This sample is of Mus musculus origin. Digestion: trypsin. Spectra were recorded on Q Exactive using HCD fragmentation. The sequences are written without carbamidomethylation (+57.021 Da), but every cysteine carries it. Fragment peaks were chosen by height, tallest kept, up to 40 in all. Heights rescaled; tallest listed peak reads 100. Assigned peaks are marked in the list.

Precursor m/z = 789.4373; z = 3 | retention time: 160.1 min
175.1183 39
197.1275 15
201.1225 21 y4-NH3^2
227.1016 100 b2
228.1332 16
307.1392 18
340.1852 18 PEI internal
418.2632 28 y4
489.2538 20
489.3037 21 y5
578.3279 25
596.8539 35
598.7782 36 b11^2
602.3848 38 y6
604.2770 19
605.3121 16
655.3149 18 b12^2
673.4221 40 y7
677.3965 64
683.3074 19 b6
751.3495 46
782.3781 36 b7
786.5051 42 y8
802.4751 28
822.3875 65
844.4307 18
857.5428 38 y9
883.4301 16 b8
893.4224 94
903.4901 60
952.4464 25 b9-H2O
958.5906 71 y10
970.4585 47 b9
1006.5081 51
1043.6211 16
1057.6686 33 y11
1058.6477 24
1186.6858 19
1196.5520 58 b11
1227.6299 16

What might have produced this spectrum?
PETHAFVTSPEIVTALAIAGTLK - 0.99